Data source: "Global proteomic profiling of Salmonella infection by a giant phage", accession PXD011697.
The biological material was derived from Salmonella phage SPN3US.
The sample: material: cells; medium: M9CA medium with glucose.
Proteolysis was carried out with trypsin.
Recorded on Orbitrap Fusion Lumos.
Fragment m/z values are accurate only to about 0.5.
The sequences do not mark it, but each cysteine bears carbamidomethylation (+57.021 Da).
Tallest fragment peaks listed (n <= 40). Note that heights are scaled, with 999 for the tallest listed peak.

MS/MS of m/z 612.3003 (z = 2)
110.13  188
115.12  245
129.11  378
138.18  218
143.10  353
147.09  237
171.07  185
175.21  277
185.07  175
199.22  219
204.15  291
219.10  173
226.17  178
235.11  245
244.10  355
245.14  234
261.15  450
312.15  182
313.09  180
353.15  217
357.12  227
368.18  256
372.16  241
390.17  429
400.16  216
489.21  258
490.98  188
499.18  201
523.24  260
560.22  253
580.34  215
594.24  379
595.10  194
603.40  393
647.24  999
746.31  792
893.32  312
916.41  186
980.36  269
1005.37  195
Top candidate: AATSM(ox)VSAVEGGK
ID confidence: 99%
Competing matches: none found
Formula: C49H86N14O20S
Monoisotopic mass: 1222.5864 Da
Precursor mass error: -0.2 ppm
Explained intensity: 58%
Bonds covered: 11 of 12
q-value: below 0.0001
From protein: Uncharacterized protein (SPN3US_0054, G5DEE7)
Residues: 239-251
Organism: Salmonella phage
Peak assignments: 647.24 -> y7+; 746.31 -> y8+; 261.15 -> y3+; 390.17 -> y4+; 603.40 -> p-H2O++; 129.11 -> y1-H2O+; 244.10 -> b3+; 143.10 -> b2+; 893.32 -> y9+; 204.15 -> y2+; 980.36 -> y10+; 489.21 -> y5+; 560.22 -> y6+; 115.12 -> a2+; 372.16 -> y4-H2O+; 147.09 -> y1+; 490.98 -> y10++; 226.17 -> b3-H2O+